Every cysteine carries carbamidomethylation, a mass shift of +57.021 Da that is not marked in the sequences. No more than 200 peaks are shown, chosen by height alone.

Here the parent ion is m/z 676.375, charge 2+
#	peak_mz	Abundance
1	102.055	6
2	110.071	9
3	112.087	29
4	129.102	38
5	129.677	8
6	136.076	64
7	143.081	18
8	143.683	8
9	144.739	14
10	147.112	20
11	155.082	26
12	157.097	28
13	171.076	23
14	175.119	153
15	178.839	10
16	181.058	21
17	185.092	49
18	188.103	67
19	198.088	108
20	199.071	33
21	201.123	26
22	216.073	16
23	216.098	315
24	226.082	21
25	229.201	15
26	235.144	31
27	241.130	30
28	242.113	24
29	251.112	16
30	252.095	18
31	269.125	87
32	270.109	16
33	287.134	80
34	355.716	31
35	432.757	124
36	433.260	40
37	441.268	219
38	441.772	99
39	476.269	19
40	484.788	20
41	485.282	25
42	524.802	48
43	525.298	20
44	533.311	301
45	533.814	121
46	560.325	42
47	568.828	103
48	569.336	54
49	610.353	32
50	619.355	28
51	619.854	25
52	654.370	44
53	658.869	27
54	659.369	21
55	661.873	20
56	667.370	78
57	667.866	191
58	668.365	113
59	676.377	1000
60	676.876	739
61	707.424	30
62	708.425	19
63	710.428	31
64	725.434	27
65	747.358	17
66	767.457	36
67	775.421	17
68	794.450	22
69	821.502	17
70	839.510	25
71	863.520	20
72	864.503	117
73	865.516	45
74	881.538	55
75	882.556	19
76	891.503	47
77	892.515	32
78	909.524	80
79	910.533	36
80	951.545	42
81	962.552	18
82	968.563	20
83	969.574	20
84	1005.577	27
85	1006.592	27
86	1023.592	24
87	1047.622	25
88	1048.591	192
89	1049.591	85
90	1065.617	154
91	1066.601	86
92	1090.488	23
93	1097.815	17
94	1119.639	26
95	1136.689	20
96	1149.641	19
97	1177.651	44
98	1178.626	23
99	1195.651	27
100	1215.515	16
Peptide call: NTAPSPGPSVIRR
Probability correct: 0.99
PTMs: none
Elemental formula: C57H98N20O18
Intensity explained: 77%
Backbone bonds with an ion: 6 of 12
Measured neutral mass: 1350.735 Da
Stretches of unproven order: P6-R12
Identified fragments: 175.119 y1, 881.538 y8, 441.268 y8 2+, 968.563 y9, 484.788 y9 2+, 1065.617 y10, 533.311 y10 2+, 568.828 y11 2+, 619.355 y12 2+, 216.098 b2, 287.134 b3, 710.428 y6-NH3, 355.716 y6-NH3 2+, 767.457 y7-NH3, 863.520 y8-H2O, 864.503 y8-NH3, 432.757 y8-NH3 2+, 951.545 y9-NH3, 476.269 y9-NH3 2+, 1048.591 y10-NH3, 524.802 y10-NH3 2+, 1119.639 y11-NH3, 610.353 y12-H2O 2+, 198.088 b2-H2O, 199.071 b2-NH3, 269.125 b3-H2O, 270.109 b3-NH3, 188.103 a2, 667.370 precursor-H2O 2+, 667.866 precursor-NH3 2+, 676.377 precursor 2+, 155.082 int(PG), 157.097 int(PS-CO), 185.092 int(PS), 242.113 int(SPG), 112.087 immonium R-NH3, 433.260 y8-NH3 2+ iso1, 441.772 y8 2+ iso1, 533.814 y10 2+ iso1, 619.854 y12 2+ iso1, 668.365 precursor-NH3 2+ iso1, 676.876 precursor 2+ iso1, 969.574 y9 iso1, 1049.591 y10-NH3 iso1

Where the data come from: Sample details: run type: standard. Ions fragmented via HCD. Sample: chemically synthesised peptides.